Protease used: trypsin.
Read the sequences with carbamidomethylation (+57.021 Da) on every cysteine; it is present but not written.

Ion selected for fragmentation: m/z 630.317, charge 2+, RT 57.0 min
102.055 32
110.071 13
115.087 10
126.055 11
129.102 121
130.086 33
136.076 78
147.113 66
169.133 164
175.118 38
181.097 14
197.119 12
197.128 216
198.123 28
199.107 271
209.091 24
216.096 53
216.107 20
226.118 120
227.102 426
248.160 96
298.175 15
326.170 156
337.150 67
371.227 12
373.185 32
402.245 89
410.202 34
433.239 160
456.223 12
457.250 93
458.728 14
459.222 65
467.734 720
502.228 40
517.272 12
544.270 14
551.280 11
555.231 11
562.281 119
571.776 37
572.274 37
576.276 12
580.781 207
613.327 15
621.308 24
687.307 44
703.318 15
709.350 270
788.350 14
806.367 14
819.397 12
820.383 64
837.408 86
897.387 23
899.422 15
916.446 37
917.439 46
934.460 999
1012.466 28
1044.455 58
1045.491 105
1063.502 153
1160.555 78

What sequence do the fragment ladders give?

The precursor ion at m/z 630.317 carries charge 2+, so its neutral mass is 1258.619 Da.

We read the y series from the C-terminus, starting from water plus a proton (19.018):
y1 147.113: +128.095 = K
y2 248.160: +101.047 = T
y4 433.239: +185.079 = a gap that could be A + N, or G + Q
y5 562.281: +129.042 = E
y6 709.350: +147.069 = F
y7 837.408: +128.058 = Q
y8 934.460: +97.052 = P
y9 1063.502: +129.042 = E
y10 1160.555: +97.053 = P
From the final y ion to the full peptide (MH+): 99.07 = V

b ions in order from the N-terminus, measured from a proton (1.007):
b2 197.128: +196.121 = a gap that could be P + V
b3 326.170: +129.042 = E
b5 551.280: +225.110 = a gap that could be P + Q
b(n) 1012.466: +461.186 = a gap, left open
Subtracting water and the last b ion from MH+: 229.15 = a gap that could be K + T

Partial sequence: VPEPQFE[185.079]TK.

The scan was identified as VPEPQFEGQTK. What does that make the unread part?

GQ weighs 185.080, for the gap of 185.079.
Peptide mass: 1258.619 Da (calculated).

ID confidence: confident
Annotation: {"y1 +K": 147.113, "y2 +T": 248.160, "y4 +GQ": 433.239, "y5 +E": 562.281, "y6 +F": 709.350, "y7 +Q": 837.408, "y8 +P": 934.460, "y8^2": 467.734, "y9 +E": 1063.502, "y10 +P": 1160.555, "y10^2": 580.781, "b2 +VP": 197.128, "b3 +E": 326.170, "b5 +PQ": 551.280, "b9": 1012.466, "y1-18": 129.102, "y1-17": 130.086, "y5-18": 544.270, "y7-18": 819.397, "y7-17": 820.383, "y7-18^2": 410.202, "y8-18": 916.446, "y8-17": 917.439, "y8-18^2": 458.728, "y8-17^2": 459.222, "y9-18": 1045.491, "y10-18^2": 571.776, "a2": 169.133, "a3": 298.175, "precursor-18^2": 621.308, "internal-PQ-28": 198.123, "internal-PE-28": 199.107, "internal-PE-18": 209.091, "internal-PQ": 226.118, "internal-PE": 227.102, "internal-PQF": 373.185, "internal-EPQF": 502.228, "internal-PQFEGQ": 687.307, "imm. E": 102.055, "y10-18^2 13C": 572.274}